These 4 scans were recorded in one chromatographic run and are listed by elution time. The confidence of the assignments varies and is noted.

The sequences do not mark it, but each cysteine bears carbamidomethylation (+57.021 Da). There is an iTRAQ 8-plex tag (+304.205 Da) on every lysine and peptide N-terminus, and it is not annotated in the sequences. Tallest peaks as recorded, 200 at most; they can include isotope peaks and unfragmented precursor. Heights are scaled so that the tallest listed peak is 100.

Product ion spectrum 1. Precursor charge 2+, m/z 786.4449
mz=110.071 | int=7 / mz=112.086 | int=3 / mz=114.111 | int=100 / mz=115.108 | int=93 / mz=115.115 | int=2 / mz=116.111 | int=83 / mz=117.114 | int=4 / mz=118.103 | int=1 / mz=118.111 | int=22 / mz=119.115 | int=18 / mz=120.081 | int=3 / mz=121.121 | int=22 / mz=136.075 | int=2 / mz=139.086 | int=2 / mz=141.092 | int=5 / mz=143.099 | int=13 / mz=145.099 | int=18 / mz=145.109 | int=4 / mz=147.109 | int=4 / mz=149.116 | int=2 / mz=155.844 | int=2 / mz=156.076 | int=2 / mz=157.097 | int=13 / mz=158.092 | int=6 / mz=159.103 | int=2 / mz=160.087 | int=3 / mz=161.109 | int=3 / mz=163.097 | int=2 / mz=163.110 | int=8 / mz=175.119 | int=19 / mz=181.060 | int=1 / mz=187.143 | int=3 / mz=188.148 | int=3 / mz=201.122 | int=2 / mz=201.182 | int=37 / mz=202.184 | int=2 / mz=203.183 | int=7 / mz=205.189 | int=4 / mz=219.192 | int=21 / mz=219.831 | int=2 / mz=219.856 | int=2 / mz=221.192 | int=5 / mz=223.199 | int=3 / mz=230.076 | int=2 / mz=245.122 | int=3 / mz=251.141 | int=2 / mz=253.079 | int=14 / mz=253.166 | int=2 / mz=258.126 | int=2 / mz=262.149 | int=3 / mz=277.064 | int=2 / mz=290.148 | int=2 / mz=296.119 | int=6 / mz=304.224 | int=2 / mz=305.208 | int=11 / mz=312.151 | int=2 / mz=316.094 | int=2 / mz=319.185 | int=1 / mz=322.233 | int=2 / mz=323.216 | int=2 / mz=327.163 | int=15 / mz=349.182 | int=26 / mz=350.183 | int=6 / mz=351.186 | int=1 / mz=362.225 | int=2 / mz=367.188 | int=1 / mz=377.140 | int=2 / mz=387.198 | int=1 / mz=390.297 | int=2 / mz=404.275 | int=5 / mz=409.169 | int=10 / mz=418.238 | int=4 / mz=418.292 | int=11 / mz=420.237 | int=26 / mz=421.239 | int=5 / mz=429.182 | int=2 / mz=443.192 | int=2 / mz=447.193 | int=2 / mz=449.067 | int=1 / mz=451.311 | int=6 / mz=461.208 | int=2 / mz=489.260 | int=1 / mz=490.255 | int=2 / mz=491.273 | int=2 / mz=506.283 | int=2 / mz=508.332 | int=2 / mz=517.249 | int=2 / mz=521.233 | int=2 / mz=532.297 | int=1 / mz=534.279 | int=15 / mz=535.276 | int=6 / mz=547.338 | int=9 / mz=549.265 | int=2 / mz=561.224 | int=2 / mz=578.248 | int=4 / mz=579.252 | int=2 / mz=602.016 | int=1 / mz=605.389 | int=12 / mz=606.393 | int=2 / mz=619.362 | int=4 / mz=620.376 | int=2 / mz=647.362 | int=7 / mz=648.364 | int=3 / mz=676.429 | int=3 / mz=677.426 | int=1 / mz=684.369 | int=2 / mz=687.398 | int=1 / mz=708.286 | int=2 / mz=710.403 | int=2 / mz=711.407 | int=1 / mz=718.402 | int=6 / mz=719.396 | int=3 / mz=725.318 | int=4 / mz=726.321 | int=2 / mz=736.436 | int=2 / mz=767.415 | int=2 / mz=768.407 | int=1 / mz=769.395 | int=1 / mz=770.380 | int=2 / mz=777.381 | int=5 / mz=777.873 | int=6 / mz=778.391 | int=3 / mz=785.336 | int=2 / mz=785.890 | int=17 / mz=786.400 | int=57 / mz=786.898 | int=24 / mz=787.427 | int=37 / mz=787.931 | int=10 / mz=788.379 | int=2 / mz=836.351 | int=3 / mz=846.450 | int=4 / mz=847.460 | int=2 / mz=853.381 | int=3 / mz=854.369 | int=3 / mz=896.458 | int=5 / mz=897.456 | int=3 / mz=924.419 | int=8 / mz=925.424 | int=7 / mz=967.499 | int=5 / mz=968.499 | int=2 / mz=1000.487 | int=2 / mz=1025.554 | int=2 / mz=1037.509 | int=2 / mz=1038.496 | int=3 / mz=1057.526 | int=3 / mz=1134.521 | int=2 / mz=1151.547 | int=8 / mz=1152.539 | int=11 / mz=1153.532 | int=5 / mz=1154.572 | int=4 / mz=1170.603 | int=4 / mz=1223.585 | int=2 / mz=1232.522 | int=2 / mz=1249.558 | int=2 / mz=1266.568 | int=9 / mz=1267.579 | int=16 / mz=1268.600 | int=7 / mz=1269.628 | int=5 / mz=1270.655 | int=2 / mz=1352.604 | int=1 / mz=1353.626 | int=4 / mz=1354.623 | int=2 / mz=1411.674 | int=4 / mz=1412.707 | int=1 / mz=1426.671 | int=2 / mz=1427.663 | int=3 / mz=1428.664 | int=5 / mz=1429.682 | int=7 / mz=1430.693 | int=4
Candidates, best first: {"IEYGEAPGK": "strong"}
Source protein: KASH domain-containing protein (C7M84_000350, A0A423TWS3) | Residues whose order the peaks leave open: none
Assignments:
reporter ion	114.111
reporter ion	115.108
reporter ion	115.115
reporter ion	116.111
reporter ion	117.114
reporter ion	118.103
reporter ion	118.111
reporter ion	119.115
reporter ion	121.121
Y immonium	136.075
a1	390.297
b1	418.292
y1	451.311
y2	508.332
b2	547.338
y3	605.389
y3 isotope	606.393
y4	676.429
b3	710.403
b3 isotope	711.407
b4	767.415
b5	896.458
b5 isotope	897.456
b6	967.499
b6 isotope	968.499
y7	1025.554
y8	1154.572

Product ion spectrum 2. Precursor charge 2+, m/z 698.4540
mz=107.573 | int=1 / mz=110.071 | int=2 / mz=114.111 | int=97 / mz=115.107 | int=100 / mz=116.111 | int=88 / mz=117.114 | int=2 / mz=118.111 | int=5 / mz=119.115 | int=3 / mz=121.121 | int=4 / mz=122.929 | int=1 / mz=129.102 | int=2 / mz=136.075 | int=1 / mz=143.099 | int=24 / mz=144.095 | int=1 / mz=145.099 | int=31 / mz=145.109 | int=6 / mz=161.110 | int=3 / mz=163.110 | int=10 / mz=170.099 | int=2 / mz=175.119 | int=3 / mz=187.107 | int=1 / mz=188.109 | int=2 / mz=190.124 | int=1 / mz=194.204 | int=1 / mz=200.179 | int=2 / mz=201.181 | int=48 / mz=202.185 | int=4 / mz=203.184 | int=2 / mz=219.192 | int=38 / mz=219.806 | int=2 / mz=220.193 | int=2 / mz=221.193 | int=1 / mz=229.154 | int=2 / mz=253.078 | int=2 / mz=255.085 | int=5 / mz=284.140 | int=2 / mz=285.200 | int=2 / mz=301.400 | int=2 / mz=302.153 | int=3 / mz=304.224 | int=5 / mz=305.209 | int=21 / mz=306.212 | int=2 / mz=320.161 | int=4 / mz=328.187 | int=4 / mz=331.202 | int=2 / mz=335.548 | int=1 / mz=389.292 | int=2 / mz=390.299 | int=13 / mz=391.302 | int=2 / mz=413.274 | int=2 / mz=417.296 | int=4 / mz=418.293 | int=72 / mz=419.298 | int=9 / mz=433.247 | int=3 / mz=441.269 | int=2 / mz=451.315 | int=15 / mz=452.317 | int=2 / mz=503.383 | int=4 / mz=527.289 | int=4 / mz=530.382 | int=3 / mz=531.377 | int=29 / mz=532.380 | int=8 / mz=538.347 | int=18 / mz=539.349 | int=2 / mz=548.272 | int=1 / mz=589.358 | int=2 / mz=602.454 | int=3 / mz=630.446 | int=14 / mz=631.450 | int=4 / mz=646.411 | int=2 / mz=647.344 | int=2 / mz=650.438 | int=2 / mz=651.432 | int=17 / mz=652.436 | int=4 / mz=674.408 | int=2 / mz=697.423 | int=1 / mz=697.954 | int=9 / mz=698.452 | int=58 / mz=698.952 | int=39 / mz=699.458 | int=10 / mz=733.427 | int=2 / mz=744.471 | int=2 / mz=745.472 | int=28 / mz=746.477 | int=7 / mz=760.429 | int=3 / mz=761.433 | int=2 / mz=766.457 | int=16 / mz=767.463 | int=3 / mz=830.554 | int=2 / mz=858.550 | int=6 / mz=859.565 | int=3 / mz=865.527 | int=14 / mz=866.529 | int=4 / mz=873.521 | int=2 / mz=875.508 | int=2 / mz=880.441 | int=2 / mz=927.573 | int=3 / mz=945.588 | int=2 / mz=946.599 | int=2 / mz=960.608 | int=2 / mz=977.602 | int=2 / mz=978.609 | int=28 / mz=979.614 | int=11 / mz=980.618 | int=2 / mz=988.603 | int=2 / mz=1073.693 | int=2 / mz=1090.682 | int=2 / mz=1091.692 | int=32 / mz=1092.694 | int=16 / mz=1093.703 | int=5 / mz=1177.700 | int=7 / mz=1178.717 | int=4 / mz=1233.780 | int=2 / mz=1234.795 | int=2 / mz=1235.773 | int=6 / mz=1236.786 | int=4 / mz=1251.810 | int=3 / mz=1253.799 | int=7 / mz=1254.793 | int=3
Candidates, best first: {"ILVDISK": "strong"}
Residues whose order the peaks leave open: none
Assignments:
reporter ion	114.111
reporter ion	115.107
reporter ion	116.111
reporter ion	117.114
reporter ion	118.111
reporter ion	119.115
reporter ion	121.121
intact tag	305.209
intact tag isotope	306.212
internal-LVD	328.187
a1	390.299
a1 isotope	391.302
b1	418.293
b1 isotope	419.298
internal-LVDI	441.269
y1	451.315
y1 isotope	452.317
a2	503.383
b2	531.377
b2 isotope	532.380
y2	538.347
y2 isotope	539.349
a3	602.454
b3	630.446
b3 isotope	631.450
y3	651.432
y3 isotope	652.436
precursor++	698.452
precursor++ isotope	698.952
precursor++ 2nd isotope	699.458
b4	745.472
b4 isotope	746.477
y4	766.457
y4 isotope	767.463
b5	858.550
y5	865.527
y5 isotope	866.529
b6-H2O	927.573
b6	945.588
b6 isotope	946.599
y6	978.609
y6 isotope	979.614
y6 2nd isotope	980.618

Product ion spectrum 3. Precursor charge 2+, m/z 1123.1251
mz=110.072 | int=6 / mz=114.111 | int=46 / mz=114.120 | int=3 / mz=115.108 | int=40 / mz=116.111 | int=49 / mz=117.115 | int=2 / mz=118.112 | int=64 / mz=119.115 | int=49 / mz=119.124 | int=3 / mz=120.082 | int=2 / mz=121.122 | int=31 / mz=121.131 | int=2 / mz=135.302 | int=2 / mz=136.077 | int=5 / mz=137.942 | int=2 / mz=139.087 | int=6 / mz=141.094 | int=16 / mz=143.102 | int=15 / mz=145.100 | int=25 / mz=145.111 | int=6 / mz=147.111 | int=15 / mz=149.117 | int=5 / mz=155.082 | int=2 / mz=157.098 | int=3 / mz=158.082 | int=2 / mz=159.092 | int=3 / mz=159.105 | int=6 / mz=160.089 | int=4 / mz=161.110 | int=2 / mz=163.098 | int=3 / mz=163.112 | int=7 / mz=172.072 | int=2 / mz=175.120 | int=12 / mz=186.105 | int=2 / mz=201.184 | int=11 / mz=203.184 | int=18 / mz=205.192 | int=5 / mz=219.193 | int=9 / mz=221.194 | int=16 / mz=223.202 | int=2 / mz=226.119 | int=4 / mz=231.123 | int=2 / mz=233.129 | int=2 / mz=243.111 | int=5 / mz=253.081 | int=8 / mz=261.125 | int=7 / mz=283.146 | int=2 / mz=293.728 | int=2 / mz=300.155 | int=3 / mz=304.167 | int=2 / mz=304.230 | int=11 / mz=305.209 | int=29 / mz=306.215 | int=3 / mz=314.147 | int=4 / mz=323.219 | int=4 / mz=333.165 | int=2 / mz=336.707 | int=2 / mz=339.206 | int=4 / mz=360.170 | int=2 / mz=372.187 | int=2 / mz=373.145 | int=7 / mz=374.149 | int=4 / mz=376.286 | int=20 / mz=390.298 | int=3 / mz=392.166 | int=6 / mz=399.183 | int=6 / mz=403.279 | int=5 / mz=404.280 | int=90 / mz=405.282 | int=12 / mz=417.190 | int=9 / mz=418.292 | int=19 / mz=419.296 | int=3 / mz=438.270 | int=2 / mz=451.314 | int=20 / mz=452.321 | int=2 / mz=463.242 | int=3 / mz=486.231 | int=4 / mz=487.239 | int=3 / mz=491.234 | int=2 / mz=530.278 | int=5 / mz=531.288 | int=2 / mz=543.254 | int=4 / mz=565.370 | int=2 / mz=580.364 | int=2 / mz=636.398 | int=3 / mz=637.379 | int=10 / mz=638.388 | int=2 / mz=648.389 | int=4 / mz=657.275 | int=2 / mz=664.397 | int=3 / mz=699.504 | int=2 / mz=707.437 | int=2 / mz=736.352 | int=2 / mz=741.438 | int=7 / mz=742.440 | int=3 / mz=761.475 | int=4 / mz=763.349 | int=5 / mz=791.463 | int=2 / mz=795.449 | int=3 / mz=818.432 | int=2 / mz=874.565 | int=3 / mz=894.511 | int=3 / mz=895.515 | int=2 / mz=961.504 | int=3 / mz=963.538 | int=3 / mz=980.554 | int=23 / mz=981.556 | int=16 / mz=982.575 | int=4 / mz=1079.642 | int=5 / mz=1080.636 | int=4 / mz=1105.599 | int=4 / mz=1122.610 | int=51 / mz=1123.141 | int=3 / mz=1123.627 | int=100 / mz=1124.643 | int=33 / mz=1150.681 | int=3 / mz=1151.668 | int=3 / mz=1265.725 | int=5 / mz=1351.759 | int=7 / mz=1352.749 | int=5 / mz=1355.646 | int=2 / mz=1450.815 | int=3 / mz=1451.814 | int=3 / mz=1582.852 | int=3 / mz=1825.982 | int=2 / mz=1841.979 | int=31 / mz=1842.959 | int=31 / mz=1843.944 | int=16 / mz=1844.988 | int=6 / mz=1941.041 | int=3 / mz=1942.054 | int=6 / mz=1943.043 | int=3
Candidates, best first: {"VPYMVSNAVPAAPQLVER": "strong"}
Source protein: Putative RB13-6 antigen (C7M84_005988, A0A423TG70) | Residues whose order the peaks leave open: P2-Y3, S6-N7, P10-A12, P13-V16
Assignments:
reporter ion	114.111
reporter ion	114.120
reporter ion	115.108
reporter ion	116.111
reporter ion	117.115
reporter ion	118.112
reporter ion	119.115
reporter ion	121.122
Y immonium	136.077
y1	175.120
y2	304.167
internal-PQL	339.206
a1	376.286
internal-PYM	392.166
b1	404.280
b1 isotope	405.282
internal-PYMV	491.234
a3	636.398
b3	664.397
y6	741.438
y6 isotope	742.440
b4	795.449
b5	894.511
b5 isotope	895.515
b6-H2O	963.538
y9	980.554
y9 isotope	981.556
y10	1079.642
y10 isotope	1080.636
y11	1150.681
y13	1351.759
y14	1450.815
y14 isotope	1451.814
b15-NH3	1825.982
y17	1841.979
b16	1942.054
b16 isotope	1943.043

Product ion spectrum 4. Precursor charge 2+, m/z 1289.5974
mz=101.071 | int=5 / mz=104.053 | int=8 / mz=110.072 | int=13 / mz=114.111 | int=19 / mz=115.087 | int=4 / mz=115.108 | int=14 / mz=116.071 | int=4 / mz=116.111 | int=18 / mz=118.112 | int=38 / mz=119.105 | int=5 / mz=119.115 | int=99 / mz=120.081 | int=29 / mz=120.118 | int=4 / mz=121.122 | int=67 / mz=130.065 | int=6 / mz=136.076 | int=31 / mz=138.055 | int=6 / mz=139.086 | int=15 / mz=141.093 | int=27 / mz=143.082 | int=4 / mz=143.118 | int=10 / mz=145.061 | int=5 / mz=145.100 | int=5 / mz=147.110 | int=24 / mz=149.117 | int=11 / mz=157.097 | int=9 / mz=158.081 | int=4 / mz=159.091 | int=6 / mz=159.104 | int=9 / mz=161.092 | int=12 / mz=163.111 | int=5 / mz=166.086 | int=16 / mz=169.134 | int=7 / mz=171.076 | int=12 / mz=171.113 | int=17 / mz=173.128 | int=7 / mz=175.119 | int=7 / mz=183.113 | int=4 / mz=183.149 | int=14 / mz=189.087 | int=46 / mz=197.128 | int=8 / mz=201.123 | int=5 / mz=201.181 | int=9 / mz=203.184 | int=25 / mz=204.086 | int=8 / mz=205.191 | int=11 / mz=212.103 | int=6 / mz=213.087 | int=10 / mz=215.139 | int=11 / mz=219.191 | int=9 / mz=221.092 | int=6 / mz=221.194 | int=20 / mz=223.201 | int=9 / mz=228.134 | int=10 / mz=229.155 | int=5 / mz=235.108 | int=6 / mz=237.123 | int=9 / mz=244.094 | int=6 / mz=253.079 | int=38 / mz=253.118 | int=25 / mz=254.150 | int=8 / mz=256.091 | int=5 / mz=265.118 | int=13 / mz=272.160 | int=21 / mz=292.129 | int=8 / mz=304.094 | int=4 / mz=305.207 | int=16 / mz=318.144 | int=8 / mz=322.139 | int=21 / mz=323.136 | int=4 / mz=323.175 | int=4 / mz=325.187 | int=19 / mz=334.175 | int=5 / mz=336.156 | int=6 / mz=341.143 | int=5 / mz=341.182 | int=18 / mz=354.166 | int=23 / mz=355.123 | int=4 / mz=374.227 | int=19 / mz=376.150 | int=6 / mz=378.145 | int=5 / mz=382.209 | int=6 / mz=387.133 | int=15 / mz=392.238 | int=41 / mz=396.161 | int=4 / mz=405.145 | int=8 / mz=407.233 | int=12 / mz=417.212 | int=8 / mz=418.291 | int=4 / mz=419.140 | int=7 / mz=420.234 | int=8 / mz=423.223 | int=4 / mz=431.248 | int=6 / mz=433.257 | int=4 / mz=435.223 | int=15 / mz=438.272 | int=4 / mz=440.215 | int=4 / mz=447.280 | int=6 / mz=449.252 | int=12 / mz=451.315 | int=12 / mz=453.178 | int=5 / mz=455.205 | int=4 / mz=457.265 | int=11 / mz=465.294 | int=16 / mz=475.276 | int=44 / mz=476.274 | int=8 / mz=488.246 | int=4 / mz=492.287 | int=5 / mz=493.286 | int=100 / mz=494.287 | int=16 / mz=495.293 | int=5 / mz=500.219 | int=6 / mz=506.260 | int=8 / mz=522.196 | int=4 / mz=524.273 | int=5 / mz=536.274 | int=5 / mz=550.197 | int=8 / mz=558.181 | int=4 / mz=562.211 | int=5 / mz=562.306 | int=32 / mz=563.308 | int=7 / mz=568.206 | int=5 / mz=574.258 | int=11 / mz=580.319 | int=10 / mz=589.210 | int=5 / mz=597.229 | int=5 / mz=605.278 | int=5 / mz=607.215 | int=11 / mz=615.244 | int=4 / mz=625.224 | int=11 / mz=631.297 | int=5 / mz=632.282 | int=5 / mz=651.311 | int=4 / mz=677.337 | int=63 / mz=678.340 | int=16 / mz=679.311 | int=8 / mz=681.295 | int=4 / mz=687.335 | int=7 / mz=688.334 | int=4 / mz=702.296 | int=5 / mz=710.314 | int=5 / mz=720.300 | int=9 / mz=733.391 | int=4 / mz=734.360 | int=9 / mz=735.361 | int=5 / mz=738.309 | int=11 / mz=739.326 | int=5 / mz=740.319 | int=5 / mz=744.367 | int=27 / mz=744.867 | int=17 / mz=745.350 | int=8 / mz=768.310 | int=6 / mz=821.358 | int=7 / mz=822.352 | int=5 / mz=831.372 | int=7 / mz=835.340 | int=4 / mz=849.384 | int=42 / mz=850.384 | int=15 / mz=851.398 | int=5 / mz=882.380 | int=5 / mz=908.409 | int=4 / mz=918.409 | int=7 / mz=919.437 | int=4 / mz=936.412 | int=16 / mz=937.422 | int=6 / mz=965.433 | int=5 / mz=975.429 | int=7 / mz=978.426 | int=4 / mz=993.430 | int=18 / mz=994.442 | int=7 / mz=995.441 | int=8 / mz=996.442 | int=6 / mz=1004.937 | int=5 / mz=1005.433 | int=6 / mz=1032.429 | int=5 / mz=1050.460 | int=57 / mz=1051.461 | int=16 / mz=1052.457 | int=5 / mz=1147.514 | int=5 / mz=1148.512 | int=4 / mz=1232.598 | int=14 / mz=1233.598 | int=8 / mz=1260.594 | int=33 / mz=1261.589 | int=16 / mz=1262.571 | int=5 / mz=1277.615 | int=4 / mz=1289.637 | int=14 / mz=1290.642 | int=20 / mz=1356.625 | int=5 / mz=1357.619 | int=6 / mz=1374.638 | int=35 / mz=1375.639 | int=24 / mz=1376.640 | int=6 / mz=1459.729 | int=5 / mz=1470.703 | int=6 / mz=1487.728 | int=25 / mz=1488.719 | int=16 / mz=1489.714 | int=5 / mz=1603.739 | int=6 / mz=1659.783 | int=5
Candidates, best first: no confident match

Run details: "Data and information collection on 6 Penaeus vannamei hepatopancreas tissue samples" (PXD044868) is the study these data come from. Sample from Penaeus vannamei. Conditions of this sample: material: hepatopancreas; treatment: white spot syndrome virus infection; time: 12 h post infection. The protease used was trypsin. The peptides were measured on Q Exactive HF.